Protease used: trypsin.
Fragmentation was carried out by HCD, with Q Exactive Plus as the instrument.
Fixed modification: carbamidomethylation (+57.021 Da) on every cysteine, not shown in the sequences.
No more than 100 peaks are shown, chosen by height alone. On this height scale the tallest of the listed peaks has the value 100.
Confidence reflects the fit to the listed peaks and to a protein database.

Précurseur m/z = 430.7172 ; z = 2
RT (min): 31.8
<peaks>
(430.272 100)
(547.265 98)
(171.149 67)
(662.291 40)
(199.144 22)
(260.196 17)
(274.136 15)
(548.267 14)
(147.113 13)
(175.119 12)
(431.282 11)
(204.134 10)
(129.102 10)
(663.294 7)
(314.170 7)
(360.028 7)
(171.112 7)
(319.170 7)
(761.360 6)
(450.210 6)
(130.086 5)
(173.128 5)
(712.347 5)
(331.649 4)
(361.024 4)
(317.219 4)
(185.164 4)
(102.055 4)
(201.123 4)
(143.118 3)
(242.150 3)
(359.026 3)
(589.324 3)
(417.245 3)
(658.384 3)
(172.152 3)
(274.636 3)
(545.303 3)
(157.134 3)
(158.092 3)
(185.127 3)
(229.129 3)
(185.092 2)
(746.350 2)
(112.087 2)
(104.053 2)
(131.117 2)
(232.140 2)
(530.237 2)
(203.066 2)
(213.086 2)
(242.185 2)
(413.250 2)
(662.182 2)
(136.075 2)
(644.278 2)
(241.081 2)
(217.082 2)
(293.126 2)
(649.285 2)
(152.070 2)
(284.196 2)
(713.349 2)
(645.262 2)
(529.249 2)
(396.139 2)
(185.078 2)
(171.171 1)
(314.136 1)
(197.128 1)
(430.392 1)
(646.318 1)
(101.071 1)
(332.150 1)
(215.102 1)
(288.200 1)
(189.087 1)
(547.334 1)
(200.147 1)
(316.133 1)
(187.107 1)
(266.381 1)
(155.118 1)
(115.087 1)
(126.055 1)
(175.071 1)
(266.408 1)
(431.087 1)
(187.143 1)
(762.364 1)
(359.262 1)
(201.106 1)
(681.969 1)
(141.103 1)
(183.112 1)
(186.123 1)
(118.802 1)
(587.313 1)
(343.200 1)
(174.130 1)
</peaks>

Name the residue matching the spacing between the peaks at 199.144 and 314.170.
The interval measures 115.026 and matches aspartate (D), residue mass 115.027.

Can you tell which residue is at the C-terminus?
Arginine, written R.

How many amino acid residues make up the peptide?
Residues: 8.

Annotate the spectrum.
175.119	y1 +R
232.140	y2 +G
319.170	y3 +S
450.210	y4 +M
547.265	y5 +P
274.136	y5^2+
662.291	y6 +D
331.649	y6^2+
761.360	y7 +V
199.144	b2 +VV
314.170	b3 +D
158.092	y1-NH3
529.249	y5-H2O
530.237	y5-NH3
644.278	y6-H2O
645.262	y6-NH3
171.149	a2
185.092	int(DP-CO)
187.107	int(VD-CO)
213.086	int(DP)
215.102	int(VD)
316.133	int(PMS)
104.053	imm(M)
112.087	imm(R-NH3)
172.152	a2 13C
200.147	b2 13C
274.636	y5^2+ 13C
332.150	y6^2+ 13C
548.267	y5 13C
663.294	y6 13C
762.364	y7 13C

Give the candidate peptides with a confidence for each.
VVDPMSGR
P(correct): 99%

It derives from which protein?
Aldose 1-epimerase (AXG93_1921s1100, A0A176WMQ1), residues 476 to 483; it is shared, with other genes numbering 1.